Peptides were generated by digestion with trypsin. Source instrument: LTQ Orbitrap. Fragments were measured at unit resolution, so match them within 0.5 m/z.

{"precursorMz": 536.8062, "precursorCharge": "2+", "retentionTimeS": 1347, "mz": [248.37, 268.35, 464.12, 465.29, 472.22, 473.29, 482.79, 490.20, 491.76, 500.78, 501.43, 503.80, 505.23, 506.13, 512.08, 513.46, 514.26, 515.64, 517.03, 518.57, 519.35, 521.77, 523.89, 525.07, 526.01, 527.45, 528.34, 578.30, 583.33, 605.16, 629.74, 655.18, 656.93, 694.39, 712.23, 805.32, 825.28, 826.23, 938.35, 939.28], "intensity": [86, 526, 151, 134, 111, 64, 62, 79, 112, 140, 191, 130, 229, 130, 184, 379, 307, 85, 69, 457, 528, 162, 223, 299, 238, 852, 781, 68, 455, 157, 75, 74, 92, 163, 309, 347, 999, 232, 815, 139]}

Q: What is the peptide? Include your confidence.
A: K(+6)LLEGEESR(+6)
Confidence in the match: 0.99

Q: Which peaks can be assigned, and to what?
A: {"472.22": "b4-H2O", "490.20": "b4", "527.45": "precursor-H2O^2", "583.33": "y5", "712.23": "y6", "805.32": "b7", "825.28": "y7", "826.23": "y7 iso1", "938.35": "y8", "939.28": "y8 iso1"}

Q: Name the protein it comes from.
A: Keratin, type II cytoskeletal 7 (Krt7, Q9DCV7), residues 388 to 396 (other genes whose proteins hold it: 4).

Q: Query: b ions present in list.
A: b4 and b7.

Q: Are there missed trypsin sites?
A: None.